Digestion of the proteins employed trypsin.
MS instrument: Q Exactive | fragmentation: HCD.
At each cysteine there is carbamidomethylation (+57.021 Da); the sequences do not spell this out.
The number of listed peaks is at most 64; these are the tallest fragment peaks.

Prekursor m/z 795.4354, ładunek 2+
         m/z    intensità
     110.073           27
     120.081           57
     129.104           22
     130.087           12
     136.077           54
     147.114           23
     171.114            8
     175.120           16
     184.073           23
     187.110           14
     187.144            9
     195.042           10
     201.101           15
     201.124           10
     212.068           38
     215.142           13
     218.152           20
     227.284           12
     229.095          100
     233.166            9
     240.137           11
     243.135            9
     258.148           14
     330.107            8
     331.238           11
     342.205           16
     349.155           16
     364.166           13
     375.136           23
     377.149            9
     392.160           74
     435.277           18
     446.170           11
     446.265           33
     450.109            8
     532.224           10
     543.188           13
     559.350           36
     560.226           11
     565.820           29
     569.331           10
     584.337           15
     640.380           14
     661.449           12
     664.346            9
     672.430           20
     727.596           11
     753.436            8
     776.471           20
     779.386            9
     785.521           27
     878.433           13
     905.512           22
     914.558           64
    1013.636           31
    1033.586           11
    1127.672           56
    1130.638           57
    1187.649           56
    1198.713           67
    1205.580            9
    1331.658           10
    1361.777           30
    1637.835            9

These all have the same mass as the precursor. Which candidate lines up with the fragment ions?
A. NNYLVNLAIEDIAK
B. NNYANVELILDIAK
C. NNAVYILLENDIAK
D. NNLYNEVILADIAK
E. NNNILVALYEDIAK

Answer B: NNYANVELILDIAK. Matches among the b and y ions: 8 for A, 14 for B, 6 for C, 6 for D and 6 for E.

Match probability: 99%
Fragment matches: y1-H2O = 129.104, y1-NH3 = 130.087, immonium Y = 136.077, y1 = 147.114, a2 = 201.101, y2-NH3 = 201.124, b2-NH3 = 212.068, int EL-CO = 215.142, y2 = 218.152, b2 = 229.095, int EL = 243.135, y3 = 331.238, int VEL = 342.205, int NYA = 349.155, a3 = 364.166, b3-NH3 = 375.136, b3 = 392.160, b4-NH3 = 446.170, y4 = 446.265, y5 = 559.350, y6 = 672.430, y7 = 785.521, y8 = 914.558, y9 = 1013.636, y10 = 1127.672, y11 = 1198.713, y12 = 1361.777